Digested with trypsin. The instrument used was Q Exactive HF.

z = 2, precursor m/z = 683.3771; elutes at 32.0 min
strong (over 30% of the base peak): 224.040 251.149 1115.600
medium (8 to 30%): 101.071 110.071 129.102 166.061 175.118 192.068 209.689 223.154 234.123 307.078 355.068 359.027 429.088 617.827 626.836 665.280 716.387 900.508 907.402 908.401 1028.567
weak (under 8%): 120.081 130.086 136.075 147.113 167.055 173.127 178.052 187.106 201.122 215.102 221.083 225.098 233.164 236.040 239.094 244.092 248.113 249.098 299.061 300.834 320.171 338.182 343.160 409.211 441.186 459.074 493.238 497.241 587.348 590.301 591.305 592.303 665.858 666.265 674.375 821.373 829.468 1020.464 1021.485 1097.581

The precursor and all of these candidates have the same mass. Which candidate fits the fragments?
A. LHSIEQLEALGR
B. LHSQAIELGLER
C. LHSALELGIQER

It is B, LHSQAIELGLER. Looking at matched b and y ions, we get 6 for A, 10 for B and 7 for C.

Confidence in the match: 99%
Peak assignments: y1 175.118; y5 587.348; y6 716.387; y7 829.468; y8 900.508; y9 1028.567; y10 1115.600; y11 2+ 626.836; b2 251.149; b3 338.182; y10-H2O 1097.581; y11-H2O 2+ 617.827; b3-H2O 320.171; a2 223.154; prec-H2O 2+ 674.375; Q immonium 101.071; H immonium 110.071